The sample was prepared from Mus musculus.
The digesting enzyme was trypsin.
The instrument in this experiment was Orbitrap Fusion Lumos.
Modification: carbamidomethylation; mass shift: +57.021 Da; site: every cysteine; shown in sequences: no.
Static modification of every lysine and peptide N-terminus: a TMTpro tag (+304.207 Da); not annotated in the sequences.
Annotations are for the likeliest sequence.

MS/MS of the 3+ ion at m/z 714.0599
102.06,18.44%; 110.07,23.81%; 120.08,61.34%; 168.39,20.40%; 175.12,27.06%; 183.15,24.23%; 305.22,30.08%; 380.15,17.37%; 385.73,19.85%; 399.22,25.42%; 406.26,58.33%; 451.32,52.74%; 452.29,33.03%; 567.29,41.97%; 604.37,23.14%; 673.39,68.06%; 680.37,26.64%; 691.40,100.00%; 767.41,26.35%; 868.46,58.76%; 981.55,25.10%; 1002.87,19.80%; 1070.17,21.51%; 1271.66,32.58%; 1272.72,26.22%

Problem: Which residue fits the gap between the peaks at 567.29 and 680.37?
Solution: They sit 113.08 apart, and that matches leucine or isoleucine (L/I) (residue mass 113.08).

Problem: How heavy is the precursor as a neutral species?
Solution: 2139.158 Da, obtained as 3 × (m/z − 1.00728).

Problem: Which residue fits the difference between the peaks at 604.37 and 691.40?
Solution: Delta = 87.03; match: serine (S) (residue mass 87.03).

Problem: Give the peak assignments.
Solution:
175.12: y1 +R
567.29: y5
680.37: y6 +L
767.41: y7 +S
868.46: y8 +T
981.55: y9 +L
406.26: b1 +T
604.37: b3 +PT
691.40: b4 +S
1272.72: b9
673.39: b4-H2O
102.06: Imm-E
120.08: Imm-F
305.22: tag ion

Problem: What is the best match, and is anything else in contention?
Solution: TPTSPLEELTSLFTSGR (confidence 99%)

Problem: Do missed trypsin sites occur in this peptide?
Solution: Missed cleavages: none.

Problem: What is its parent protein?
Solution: Neuronal tyrosine-phosphorylated phosphoinositide-3-kinase adapter 2 (Nyap2, Q8BM65), residues 535 to 551.

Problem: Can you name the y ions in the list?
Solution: y1, y5, y6, y7, y8 and y9.

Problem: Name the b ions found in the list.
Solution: b1, b3, b4 and b9.